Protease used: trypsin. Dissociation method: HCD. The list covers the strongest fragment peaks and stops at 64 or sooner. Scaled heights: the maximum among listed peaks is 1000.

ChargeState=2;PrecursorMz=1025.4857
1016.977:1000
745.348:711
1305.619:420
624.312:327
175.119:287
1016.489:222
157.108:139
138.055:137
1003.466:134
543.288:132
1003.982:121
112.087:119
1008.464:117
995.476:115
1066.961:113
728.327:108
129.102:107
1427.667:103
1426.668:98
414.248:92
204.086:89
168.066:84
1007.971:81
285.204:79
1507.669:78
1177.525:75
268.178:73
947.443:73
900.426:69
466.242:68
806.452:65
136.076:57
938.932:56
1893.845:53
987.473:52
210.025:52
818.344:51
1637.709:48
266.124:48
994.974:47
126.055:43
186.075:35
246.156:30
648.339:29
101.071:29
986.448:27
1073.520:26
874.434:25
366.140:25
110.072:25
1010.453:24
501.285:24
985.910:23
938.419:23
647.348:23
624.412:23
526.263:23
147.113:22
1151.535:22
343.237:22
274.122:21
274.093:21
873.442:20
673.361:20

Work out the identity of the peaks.
175.119 y1, 246.156 y2, 466.242 y4, 624.312 y6, 900.426 y8, 1177.525 y10, 1305.619 y11, 1507.669 y13, 1893.845 y16, 947.443 y16++, 285.204 b2, 414.248 b3, 543.288 b4, 745.348 b6, 873.442 b7, 987.473 b8, 1426.668 b11, 938.419 b16++, 157.108 y1-H2O, 938.932 y16-NH3++, 268.178 b2-NH3, 526.263 b4-NH3, 728.327 b6-NH3, 1016.489 precursor-H2O++, 1016.977 precursor-NH3++, 112.087 imm. R-NH3, 136.076 imm. Y, 1427.667 b11 13C

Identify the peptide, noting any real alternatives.
RKEESDKNYFEGTGYAR, probability 0.99